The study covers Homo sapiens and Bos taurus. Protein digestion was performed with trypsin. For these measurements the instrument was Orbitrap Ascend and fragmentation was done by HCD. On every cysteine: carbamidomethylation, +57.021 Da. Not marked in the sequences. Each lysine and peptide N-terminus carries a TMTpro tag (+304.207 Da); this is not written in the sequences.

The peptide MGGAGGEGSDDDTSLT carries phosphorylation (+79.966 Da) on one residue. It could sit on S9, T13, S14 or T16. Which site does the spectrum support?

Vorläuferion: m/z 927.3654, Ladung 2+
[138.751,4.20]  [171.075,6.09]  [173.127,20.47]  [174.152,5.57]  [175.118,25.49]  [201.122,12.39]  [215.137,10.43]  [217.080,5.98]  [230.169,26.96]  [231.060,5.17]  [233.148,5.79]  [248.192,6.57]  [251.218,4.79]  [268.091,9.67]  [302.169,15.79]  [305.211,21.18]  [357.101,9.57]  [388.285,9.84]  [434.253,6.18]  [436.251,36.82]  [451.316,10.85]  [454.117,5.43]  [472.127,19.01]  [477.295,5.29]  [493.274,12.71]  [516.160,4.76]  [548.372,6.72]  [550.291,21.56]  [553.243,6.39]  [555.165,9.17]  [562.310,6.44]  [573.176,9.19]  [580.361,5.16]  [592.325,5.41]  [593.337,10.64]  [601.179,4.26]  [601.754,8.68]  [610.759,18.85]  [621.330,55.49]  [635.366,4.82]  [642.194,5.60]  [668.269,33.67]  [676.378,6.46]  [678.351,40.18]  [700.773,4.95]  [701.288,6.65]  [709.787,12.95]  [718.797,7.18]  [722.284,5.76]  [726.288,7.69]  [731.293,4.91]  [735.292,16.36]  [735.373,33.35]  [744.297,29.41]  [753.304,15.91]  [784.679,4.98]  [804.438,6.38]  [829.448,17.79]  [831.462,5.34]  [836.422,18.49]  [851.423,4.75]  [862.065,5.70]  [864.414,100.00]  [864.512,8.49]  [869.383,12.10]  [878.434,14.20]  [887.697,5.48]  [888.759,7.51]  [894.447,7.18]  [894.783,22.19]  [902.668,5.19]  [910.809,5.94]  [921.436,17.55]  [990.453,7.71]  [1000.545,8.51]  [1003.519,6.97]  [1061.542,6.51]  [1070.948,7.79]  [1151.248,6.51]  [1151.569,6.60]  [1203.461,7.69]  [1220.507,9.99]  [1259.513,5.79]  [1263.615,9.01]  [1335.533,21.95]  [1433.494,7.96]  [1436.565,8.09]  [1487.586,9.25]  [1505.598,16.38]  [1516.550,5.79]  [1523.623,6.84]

Fits S9, not T13: b10 at 1203.461 and b12 at 1433.494. A fit to b10 at 1203.461 and b12 at 1433.494 is obtained with S9 and not with S14. The modification must be on S9, not on T16, to fit y2 at 233.148, b10 at 1203.461 and b12 at 1433.494. The site turns out to be S9: MGGAGGEGS[+79.9663]DDDTSLT.

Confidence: high
Explained peaks: [(215.137, "y2-18"), (233.148, "y2"), (302.169, "y3-18"), (305.211, "cleaved tag"), (436.251, "b1"), (493.274, "b2"), (550.291, "b3"), (593.337, "a4"), (621.330, "b4"), (678.351, "b5"), (735.373, "b6"), (836.422, "a7"), (864.414, "b7"), (921.436, "b8"), (990.453, "b9-98"), (1203.461, "b10"), (1220.507, "b11-98"), (1335.533, "b12-98"), (1433.494, "b12"), (1436.565, "b13-98"), (1516.550, "b13-18"), (1523.623, "b14-98")]